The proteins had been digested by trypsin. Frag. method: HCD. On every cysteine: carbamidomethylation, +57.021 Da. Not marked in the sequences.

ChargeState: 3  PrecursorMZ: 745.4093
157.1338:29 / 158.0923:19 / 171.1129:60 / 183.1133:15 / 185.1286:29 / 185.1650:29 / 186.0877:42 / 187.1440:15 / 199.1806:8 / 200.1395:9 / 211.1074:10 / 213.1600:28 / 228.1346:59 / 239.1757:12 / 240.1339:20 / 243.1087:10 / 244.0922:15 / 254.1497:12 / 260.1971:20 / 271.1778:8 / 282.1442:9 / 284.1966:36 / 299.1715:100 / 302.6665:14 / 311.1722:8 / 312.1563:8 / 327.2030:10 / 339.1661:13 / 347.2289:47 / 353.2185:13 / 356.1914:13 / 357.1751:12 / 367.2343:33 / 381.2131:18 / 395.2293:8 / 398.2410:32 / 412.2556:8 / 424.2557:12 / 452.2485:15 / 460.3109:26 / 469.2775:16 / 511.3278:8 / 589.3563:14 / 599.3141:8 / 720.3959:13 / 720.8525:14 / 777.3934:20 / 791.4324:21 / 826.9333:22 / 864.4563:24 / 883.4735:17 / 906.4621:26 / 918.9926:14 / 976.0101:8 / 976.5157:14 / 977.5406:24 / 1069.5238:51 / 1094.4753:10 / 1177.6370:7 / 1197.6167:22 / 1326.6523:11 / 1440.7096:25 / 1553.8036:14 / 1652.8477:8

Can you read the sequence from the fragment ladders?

The precursor at m/z 745.4093, charge 3+, has a neutral mass of 2233.206 Da.

y series, read from the C-terminus, beginning at water plus a proton (19.018):
y2 260.1971: +241.1793 = a gap, perhaps K + L/I
y3 347.2289: +87.0318 = S
y4 460.3109: +113.0820 = L/I
y5 589.3563: +129.0454 = E
y6 720.3959: +131.0396 = M
y7 791.4324: +71.0365 = A
y8 906.4621: +115.0297 = D
y9 1069.5238: +163.0617 = Y
y10 1197.6167: +128.0929 = K
y11 1326.6523: +129.0356 = E
y12 1440.7096: +114.0573 = N
y13 1553.8036: +113.0940 = L/I
From: last y ion; to: whole peptide (MH+); difference: 680.41 = an unread stretch

Start at 1.007 (a proton) and follow the b series from the N-terminus:
b2 171.1129: +170.1056 = a gap, perhaps A + V, or G + L/I
b3 284.1966: +113.0837 = L/I
b4 398.2410: +114.0444 = N
b5 469.2775: +71.0365 = A

From b 469.2775, y 1553.8036 and the neutral mass: 212.14 = a gap, perhaps L/I + V

Result: (170.1056 Da)LNA(212.14 Da)LNEKYDAMELS(241.1793 Da), incomplete where a mass is shown. L is written for L/I.

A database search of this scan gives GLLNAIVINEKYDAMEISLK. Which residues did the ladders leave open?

GL accounts for the 170.1056 gap (calc. 170.106).
IV accounts for the 212.14 gap (calc. 212.152).
LK accounts for the 241.1793 gap (calc. 241.179).
Its calculated mass is 2233.203 Da, and the precursor gives 2233.206.

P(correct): 0.99
Explained peaks:
int(LNA)	299.1715
b2	171.1129
int(LN)	228.1346
y9	1069.5238
y3	347.2289
int(NA)	186.0877
b3	284.1966
b4	398.2410
int(AI-CO)	157.1338
int(AI)	185.1286
int(IV-CO)	185.1650
int(IV)	213.1600
y8	906.4621
y4	460.3109
y12	1440.7096
y14++	826.9333
y10	1197.6167
y7	791.4324
y2	260.1971
y13++	777.3934
int(NA-CO)	158.0923
b4-NH3	381.2131
y15++	883.4735
b5	469.2775
int(NE)	244.0922
b5-NH3	452.2485
y12++	720.8525
y5	589.3563
y16++	918.9926
y13	1553.8036
y17++ isotope	976.5157
int(INE-H2O)	339.1661
y6	720.3959
int(INE)	357.1751
y11	1326.6523
int(VIN)	327.2030
int(LN-CO)	200.1395
y17++	976.0101
y10++	599.3141
y14	1652.8477
int(LLNA)	412.2556